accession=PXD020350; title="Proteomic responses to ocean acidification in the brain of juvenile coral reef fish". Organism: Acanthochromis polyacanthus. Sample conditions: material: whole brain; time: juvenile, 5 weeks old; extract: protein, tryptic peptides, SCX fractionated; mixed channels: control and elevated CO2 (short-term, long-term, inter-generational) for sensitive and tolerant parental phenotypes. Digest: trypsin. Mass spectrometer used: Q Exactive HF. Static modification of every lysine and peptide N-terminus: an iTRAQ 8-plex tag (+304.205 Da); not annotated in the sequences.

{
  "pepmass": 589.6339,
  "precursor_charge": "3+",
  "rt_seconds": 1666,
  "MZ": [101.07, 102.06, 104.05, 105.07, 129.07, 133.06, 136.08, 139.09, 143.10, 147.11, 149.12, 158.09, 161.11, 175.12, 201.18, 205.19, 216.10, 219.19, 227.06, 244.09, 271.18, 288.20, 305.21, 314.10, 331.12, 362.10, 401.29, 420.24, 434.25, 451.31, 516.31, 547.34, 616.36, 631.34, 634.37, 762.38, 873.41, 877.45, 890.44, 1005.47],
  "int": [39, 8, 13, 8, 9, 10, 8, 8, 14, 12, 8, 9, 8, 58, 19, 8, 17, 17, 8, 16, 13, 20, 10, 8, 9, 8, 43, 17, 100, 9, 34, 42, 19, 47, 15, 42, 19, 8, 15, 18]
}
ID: ELSQDQMDDILR
Assignment confidence: 0.99
Modifications: only the fixed ones
Monoisotopic mass: 1765.8823 Da
Cleavages seen: 11 of 11
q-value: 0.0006
From protein: Sodium/potassium-transporting ATPase subunit alpha (A0A3Q1G984)
Position in protein: 659-670
Measured neutral mass: 1765.880 Da
Residues whose order the peaks leave open: none
Peak labels: {"y1 +R": 175.12, "y2 +L": 288.20, "y3 +I": 401.29, "y4 +D": 516.31, "y5 +D": 631.34, "y6 +M": 762.38, "y7 +Q": 890.44, "y8 +D": 1005.47, "b1 +E": 434.25, "b2 +L": 547.34, "b3 +S": 634.37, "b5 +QD": 877.45, "y1-NH3": 158.09, "y2-NH3": 271.18, "y7-NH3": 873.41, "b3-H2O": 616.36, "internal SQ": 216.10, "internal QD": 244.09, "internal SQD": 331.12, "internal MDD": 362.10, "imm. Q": 101.07, "imm. E": 102.06, "imm. M": 104.05, "whole tag": 305.21}